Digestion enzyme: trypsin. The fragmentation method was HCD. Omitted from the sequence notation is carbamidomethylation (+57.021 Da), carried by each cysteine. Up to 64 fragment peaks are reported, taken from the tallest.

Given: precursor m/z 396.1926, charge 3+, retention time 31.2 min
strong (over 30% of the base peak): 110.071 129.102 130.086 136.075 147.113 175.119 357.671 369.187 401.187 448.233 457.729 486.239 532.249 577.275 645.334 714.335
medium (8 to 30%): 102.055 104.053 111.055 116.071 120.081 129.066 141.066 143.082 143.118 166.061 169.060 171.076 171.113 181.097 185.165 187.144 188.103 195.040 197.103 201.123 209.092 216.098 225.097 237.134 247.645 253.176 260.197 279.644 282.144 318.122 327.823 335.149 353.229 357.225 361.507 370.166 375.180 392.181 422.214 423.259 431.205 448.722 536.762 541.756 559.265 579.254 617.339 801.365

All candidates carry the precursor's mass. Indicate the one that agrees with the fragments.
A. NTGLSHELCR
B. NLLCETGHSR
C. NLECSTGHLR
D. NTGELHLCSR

A = NTGLSHELCR. Match counts for b and y ions: 12 for A, 2 for B, 2 for C and 5 for D.

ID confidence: high
Peak labels: 102.055 = imm. E; 110.071 = imm. H; 143.118 = internal GL-CO; 171.113 = internal GL; 175.119 = y1; 188.103 = a2; 197.103 = internal SH-CO; 201.123 = internal LS; 216.098 = b2; 225.097 = internal SH; 318.122 = y2-NH3; 335.149 = y2; 357.671 = y5^2; 392.181 = y6-H2O^2; 401.187 = y6^2; 431.205 = y3-NH3; 448.233 = y3; 448.722 = y7-H2O^2; 457.729 = y7^2; 486.239 = y8^2; 536.762 = y9^2; 559.265 = y4-H2O; 577.275 = y4; 714.335 = y5; 801.365 = y6